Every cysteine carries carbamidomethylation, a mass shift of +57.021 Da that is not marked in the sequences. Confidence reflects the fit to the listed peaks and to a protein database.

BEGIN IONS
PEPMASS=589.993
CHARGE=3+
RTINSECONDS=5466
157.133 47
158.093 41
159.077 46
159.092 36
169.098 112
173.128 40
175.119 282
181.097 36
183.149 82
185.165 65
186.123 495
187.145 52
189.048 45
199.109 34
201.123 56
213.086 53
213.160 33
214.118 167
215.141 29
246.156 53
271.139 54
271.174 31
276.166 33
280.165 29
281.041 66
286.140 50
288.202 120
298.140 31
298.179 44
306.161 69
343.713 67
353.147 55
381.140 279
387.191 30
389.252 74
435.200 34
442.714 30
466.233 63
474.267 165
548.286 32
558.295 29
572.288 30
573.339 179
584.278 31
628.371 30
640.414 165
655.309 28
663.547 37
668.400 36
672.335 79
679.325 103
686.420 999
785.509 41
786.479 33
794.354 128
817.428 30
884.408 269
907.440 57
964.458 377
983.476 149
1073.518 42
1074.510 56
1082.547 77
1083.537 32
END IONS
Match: SALREDPDVVLVGELR, almost certain, 99%
Elemental formula: C76H130N22O26 | Theoretical neutral mass: 1766.9527 Da | Share of listed intensity explained: 45%
Fragment annotation: 158.093 = y1-NH3, 159.077 = b2, 175.119 = y1, 185.165 = internal-VL-CO, 213.086 = internal-DP, 213.160 = internal-VL, 271.174 = y2-NH3, 286.140 = internal-VGE, 288.202 = y2, 343.713 = y6++, 442.714 = b8++, 474.267 = y4, 573.339 = y5, 655.309 = b6-NH3, 668.400 = y6-H2O, 672.335 = b6, 686.420 = y6, 884.408 = b8, 983.476 = b9, 1082.547 = b10
Probable co-eluting peptide: NVGLDMIEMR/2 at m/z 589.29, with 214.118 = b2, 271.139 = b3, 306.161 = y2, 435.200 = y3, 548.286 = y4, 679.325 = y5, 794.354 = y6, 907.440 = y7, 964.458 = y8

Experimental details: The sample was obtained from Cupriavidus metallidurans CH34. Recorded for this sample: medium: Tris-buffered mineral salt medium with sodium gluconate. Enzyme used for proteolysis: trypsin. Instrument = Orbitrap Exploris 480; fragmentation = HCD.